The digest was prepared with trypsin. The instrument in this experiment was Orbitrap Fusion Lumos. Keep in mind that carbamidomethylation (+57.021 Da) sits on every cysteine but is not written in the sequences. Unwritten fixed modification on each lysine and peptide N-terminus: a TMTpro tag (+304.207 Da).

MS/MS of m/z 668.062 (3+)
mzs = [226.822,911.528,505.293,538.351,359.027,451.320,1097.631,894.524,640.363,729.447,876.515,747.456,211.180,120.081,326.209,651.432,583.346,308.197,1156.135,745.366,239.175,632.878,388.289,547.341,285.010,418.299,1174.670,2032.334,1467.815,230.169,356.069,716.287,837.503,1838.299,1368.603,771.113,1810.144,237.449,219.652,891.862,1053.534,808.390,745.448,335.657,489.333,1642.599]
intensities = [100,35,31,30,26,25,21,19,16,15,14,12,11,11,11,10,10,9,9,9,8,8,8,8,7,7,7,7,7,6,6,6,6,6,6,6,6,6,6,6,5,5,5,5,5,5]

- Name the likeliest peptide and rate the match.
  - IELSFIGTDALSK | 99%

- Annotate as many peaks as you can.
  y1 (451.32); y2 (538.35); y3 (651.43); y5 (837.50); b1 (418.30); b2 (547.34); b4 (747.46); b5 (894.52); b4-H2O (729.45); b5-H2O (876.52); imm(F) (120.08)

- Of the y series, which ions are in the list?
  y1, y2, y3 and y5.

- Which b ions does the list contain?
  b1, b2, b4 and b5.